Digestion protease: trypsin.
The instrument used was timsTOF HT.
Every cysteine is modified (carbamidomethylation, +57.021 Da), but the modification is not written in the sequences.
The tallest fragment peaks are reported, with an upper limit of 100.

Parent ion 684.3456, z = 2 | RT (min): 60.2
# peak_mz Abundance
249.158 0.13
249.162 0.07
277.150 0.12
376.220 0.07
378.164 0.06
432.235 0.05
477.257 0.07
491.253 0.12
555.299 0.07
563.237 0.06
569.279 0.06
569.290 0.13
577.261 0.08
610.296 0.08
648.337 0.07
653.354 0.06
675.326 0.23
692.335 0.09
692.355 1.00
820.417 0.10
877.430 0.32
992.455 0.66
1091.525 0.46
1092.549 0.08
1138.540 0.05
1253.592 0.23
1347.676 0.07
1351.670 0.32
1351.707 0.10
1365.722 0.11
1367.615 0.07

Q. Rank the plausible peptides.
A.
1) IYVDGQPYAWR 0.99

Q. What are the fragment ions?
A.
* 432.235 = y3
* 692.355 = y5
* 820.417 = y6
* 877.430 = y7
* 992.455 = y8
* 1091.525 = y9
* 277.150 = b2
* 376.220 = b3
* 491.253 = b4
* 249.158 = a2
* 675.326 = p-H2O 2+
* 378.164 = int(YVD)

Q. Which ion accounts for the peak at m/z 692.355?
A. At m/z 692.355 the ion is y5, which denotes the last 5 residues (PYAWR), charge 1+.